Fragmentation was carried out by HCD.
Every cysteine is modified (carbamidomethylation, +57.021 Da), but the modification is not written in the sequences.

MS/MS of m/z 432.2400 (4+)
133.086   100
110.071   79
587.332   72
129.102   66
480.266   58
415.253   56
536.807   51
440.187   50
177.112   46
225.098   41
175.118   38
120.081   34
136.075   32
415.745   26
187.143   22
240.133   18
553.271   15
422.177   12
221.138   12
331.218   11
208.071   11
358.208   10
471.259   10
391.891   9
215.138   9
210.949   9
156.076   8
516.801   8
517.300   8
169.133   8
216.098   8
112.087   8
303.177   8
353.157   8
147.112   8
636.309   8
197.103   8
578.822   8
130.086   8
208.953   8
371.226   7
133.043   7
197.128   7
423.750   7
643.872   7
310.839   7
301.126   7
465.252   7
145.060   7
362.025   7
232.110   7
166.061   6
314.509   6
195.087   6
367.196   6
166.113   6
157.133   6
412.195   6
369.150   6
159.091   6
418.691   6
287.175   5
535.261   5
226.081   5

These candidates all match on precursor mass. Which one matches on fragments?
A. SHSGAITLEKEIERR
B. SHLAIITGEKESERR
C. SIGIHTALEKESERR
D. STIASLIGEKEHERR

SHSGAITLEKEIERR, candidate A.

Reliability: 90%
Ion assignments:
110.071,immonium H
112.087,immonium R-NH3
145.060,SG internal
166.113,y2^2
175.118,y1
187.143,IT-CO internal
197.103,a2
197.128,IT-H2O internal
215.138,IT internal
216.098,SGA internal
225.098,b2
287.175,y4^2
331.218,y2
353.157,HSGA internal
358.208,y8^3
369.150,b4
371.226,LEK internal
391.891,y9^3
412.195,a5
415.745,y6^2
422.177,b5-H2O
440.187,b5
471.259,y7-H2O^2
480.266,y7^2
535.261,b6-H2O
536.807,y8^2
553.271,b6
578.822,y9-NH3^2
587.332,y9^2
636.309,b7-H2O
643.872,y10^2